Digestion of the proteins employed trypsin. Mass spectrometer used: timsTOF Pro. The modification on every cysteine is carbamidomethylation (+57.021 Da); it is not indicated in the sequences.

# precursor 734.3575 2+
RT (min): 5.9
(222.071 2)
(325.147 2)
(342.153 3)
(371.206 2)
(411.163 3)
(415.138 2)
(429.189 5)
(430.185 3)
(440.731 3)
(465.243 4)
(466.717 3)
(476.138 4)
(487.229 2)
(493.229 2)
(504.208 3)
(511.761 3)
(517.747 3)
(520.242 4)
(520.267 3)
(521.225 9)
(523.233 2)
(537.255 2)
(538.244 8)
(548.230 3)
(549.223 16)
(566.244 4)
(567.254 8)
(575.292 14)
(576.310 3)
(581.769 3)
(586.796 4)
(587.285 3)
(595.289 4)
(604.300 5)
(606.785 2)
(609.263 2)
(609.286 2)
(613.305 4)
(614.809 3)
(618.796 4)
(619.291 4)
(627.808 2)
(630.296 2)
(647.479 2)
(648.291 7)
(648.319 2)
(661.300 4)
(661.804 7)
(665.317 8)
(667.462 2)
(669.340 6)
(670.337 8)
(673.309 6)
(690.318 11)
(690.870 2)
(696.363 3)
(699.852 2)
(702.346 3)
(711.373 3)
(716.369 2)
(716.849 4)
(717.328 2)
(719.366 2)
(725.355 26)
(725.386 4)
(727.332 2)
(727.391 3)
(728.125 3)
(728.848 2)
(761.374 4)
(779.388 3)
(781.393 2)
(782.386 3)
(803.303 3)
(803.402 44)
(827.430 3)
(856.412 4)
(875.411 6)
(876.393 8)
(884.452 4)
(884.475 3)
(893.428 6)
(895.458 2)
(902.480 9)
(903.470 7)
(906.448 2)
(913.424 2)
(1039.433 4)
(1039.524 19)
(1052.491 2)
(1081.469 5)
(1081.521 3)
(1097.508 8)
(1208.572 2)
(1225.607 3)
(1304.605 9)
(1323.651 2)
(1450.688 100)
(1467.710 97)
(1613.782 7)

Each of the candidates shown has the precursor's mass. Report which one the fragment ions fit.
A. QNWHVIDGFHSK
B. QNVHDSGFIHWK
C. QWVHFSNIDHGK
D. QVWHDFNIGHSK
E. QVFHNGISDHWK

Chosen: A (QNWHVIDGFHSK).

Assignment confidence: 0.99
Marked peaks: 342.15 [int GFH], 371.21 [y3], 429.19 [b3], 465.24 [int HVID], 466.72 [b8-H2O 2+], 511.76 [y9-NH3 2+], 520.27 [y9 2+], 537.26 [int NWHV], 548.23 [b4-H2O], 549.22 [b4-NH3], 566.24 [b4], 575.29 [y5], 604.30 [y10-H2O 2+], 609.29 [b10-NH3 2+], 613.31 [y10 2+], 648.29 [b5-NH3], 661.30 [b11 2+], 665.32 [b5], 670.34 [y11 2+], 690.32 [y6], 725.36 [prec-H2O 2+], 761.37 [b6-NH3], 803.40 [y7], 875.41 [b7-H2O], 876.39 [b7-NH3], 884.45 [y8-H2O], 893.43 [b7], 902.48 [y8], 1039.52 [y9], 1097.51 [b9], 1208.57 [y10-NH3], 1225.61 [y10], 1304.61 [b11-NH3], 1467.71 [prec]